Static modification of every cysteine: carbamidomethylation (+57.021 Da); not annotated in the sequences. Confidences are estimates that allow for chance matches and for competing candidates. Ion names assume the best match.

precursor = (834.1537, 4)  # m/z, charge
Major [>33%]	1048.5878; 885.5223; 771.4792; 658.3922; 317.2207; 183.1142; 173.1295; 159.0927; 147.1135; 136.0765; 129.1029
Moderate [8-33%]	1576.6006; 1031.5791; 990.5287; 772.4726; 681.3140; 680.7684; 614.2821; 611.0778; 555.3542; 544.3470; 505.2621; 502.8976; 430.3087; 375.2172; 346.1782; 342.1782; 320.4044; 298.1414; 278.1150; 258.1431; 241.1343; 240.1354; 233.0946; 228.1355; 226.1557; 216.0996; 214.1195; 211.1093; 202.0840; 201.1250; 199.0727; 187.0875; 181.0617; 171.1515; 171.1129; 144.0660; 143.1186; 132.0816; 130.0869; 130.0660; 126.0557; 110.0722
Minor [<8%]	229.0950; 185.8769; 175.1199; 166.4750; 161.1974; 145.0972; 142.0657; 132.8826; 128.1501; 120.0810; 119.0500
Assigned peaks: 147.1135 (y1) | 317.2207 (y3) | 430.3087 (y4) | 544.3470 (y5) | 658.3922 (y6) | 771.4792 (y7) | 885.5223 (y8) | 1048.5878 (y9) | 129.1029 (y1-H2O) | 130.0869 (y1-NH3) | 342.1782 (int(NIN)) | 110.0722 (imm H) | 136.0765 (imm Y)
First choice: YGYNAGEATHHAVDSAVN[Deamidated]VGVTAYNINNIGIK (low, 45%); alternatively YGYN[Deamidated]AGEATHHAVDSAVNVGVTAYNINNIGIK (very low, 30%); alternatively YGYNAGEATHHAVDSAVNVGVTAYNINNIGIK via the M+1 peak (very low, 15%)
Protein match: Spartin (SPART, Q8N0X7)
Location: 579-610
Precursor neutral mass: 3332.586 Da

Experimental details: Sample source (organism): Homo sapiens. Protease for the digest: trypsin. For these spectra the fragmentation method was HCD.